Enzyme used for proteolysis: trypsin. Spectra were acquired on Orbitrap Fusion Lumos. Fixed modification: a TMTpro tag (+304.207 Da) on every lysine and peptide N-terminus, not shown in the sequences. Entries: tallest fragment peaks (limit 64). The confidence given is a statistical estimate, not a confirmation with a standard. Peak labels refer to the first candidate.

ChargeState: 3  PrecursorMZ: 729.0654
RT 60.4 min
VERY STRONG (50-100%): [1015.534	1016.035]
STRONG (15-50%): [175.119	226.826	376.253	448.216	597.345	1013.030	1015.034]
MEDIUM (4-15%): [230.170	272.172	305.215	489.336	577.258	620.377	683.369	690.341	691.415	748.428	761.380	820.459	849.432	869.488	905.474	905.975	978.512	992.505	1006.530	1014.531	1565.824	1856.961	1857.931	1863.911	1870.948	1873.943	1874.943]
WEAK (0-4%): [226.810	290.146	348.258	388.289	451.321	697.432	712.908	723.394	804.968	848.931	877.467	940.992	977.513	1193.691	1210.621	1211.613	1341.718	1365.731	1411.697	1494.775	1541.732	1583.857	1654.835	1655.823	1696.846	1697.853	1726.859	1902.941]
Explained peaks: y1 +R (175.12); y2 +D (290.15); y4 +GT (448.22); y5 +E (577.26); y6 +I (690.34); y7 +A (761.38); y8 +K (1193.69); y8++ (597.35); y10 +GD (1365.73); y10++ (683.37); y11 +E (1494.78); y12 +A (1565.82); y13 +M (1696.85); y13++ (848.93); y14++ +L (905.47); b1 +A (376.25); b2 +L (489.34); b3 +M (620.38); b4 +A (691.42); b5 +E (820.46); b7 +GD (992.51); b8++ +K (712.91); b9++ +A (748.43); b10++ +I (804.97); b11++ +E (869.49); a1 (348.26); prec-NH3+++ (723.39); whole tag (305.22); y13++ isotope (849.43); y14++ isotope (905.98); y13 isotope (1697.85)
Rank 1: ALMAEGDKAIEGTDR (0.99)
Modified residues: only the fixed ones
Elemental formula: C80[13C]14H159N21[15N]4O31S
Theoretical neutral mass: 2184.1706 Da
Explained intensity: 36%
Cleavages seen: 12 of 14